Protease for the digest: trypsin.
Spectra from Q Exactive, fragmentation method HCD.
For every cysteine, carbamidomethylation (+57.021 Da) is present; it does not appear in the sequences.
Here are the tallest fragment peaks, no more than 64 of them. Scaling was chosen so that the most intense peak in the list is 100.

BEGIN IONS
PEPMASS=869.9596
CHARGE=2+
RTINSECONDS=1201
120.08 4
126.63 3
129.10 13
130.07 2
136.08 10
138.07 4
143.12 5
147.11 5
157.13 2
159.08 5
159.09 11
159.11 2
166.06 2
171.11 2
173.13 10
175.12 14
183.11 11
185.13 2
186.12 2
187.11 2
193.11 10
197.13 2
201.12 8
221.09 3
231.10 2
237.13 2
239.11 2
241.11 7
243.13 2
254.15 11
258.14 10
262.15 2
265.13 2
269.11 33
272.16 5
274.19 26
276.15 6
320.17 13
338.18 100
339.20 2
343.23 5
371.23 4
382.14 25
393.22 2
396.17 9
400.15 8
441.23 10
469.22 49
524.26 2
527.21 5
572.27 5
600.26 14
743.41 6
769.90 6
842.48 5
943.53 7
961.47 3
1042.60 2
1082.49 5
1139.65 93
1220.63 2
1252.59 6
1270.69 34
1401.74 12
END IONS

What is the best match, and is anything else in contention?
TVHMMPVTVQVQVNR (confidence 99%)

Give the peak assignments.
173.13	a2
175.12	y1
183.11	b2-H2O
197.13	int PV
201.12	b2
237.13	int VH
241.11	int HM-CO
269.11	int HM
320.17	b3-H2O
338.18	b3
400.15	int HMM
441.23	a4
469.22	b4
572.27	a5
600.26	b5
743.41	y6
769.90	y13 2+
842.48	y7
943.53	y8
1042.60	y9
1139.65	y10
1270.69	y11
1401.74	y12

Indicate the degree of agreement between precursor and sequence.
The calculated value is m/z 869.9582, and the resulting error is +1.6 ppm.

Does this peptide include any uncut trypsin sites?
Missed cleavages: none.

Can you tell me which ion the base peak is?
The signal at m/z 338.18 corresponds to b3, namely the first 3 residues (TVH), charge 1+.